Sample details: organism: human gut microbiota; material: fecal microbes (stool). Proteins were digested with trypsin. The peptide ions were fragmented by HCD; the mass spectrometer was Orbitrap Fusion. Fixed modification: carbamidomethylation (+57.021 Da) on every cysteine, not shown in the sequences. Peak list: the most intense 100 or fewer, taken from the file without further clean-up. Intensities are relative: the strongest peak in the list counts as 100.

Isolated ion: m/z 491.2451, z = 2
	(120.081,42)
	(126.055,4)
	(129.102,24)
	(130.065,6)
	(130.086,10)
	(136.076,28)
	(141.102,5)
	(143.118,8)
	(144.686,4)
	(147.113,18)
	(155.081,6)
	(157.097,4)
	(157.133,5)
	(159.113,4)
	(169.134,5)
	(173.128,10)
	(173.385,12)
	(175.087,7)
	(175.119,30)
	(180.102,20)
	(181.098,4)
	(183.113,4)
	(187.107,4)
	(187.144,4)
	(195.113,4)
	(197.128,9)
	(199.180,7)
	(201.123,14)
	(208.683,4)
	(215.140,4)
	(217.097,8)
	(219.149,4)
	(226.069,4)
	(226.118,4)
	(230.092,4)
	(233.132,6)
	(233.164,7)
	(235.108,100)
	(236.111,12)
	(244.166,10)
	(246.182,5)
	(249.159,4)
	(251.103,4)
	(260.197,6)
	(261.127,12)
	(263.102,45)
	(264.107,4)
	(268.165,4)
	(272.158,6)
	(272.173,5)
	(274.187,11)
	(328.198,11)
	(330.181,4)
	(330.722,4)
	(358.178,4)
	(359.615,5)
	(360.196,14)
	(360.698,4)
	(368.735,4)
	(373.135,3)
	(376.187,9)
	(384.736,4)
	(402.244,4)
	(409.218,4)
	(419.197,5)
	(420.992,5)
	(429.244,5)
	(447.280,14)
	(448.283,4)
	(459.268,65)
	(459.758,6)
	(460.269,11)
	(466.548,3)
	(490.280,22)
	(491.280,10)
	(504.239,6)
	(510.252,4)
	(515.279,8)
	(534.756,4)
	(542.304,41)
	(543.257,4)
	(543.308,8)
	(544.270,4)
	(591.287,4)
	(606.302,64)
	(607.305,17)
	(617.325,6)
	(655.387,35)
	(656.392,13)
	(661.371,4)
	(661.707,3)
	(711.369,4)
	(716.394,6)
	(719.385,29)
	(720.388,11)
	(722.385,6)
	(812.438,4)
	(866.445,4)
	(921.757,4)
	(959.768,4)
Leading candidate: DFIM(+15.99)GQVR, probability 99%
Molecular formula: C42H68N12O13S
Monoisotopic mass: 980.4750 Da
Matched intensity: 55%
Backbone bonds with an ion: 6 of 7
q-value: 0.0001
Annotated peaks:
mz,ion
120.081,Imm-F
175.119,y1
233.132,int(IM(+15.99)-28)
235.108,a2
236.111,a2 13C
261.127,int(IM(+15.99))
263.102,b2
264.107,b2 13C
274.187,y2
328.198,y6-64^2
358.178,b3-18
360.196,y6^2
360.698,y6^2 13C
376.187,b3
402.244,y3
459.268,y4
460.269,y4 13C
542.304,y5-64
543.308,y5-64 13C
606.302,y5
607.305,y5 13C
655.387,y6-64
656.392,y6-64 13C
719.385,y6
720.388,y6 13C